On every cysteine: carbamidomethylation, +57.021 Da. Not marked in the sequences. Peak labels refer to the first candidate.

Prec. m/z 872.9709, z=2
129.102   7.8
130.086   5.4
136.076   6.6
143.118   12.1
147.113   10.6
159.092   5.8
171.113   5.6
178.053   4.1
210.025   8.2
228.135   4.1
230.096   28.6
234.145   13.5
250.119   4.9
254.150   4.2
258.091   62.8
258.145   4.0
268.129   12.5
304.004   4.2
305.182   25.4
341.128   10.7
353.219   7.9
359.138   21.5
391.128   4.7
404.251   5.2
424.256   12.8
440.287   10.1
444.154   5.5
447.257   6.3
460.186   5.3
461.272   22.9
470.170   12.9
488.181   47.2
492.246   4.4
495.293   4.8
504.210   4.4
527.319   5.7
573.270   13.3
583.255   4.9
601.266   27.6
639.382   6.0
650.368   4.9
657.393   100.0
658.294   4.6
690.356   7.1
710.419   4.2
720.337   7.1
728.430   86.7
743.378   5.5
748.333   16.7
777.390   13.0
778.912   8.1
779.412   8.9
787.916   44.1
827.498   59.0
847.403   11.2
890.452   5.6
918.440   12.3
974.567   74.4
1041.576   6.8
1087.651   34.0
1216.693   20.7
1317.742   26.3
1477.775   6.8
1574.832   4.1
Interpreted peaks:
y1 +K: 147.11
y2 +S: 234.15
y3 +A: 305.18
y4 +V: 404.25
y5 +G: 461.27
y7 +PV: 657.39
y8 +A: 728.43
y9 +V: 827.50
y10 +F: 974.57
y11 +L: 1087.65
y12 +E: 1216.69
y13 +T: 1317.74
y14 +C: 1477.78
y15 +P: 1574.83
y15^2: 787.92
b2 +GL: 171.11
b8: 918.44
y1-H2O: 129.10
y1-NH3: 130.09
y7-H2O: 639.38
y8-H2O: 710.42
y13-H2O^2: 650.37
y15-H2O^2: 778.91
a2: 143.12
int. GVA: 228.14
int. PC-CO: 230.10
int. PVG: 254.15
int. PC: 258.09
int. VAS: 258.15
int. PCT-H2O: 341.13
int. PVGV: 353.22
int. PCT: 359.14
int. CTE: 391.13
int. PVGVA: 424.26
int. PCTE: 488.18
int. CTEL: 504.21
int. PCTEL: 601.27
int. PCTELF: 748.33
y15-H2O^2 iso1: 779.41
Proposed sequence: GLPCTELFVAPVGVASK
Match confidence: confident
Formula: C79H129N19O23S
Error: +2.5 ppm
Explained intensity: 83%
Observed mass: 1743.927 Da
Order not shown by the fragments: G1-L2, P11-V12

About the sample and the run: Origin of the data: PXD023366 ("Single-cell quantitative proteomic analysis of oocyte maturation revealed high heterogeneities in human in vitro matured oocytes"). Source species: Homo sapiens. Recorded for this sample: material: oocyte (single cell); time: germinal vesicle stage; treatment: none (immature). The digest was prepared with trypsin. Acquired on Q Exactive HF with HCD.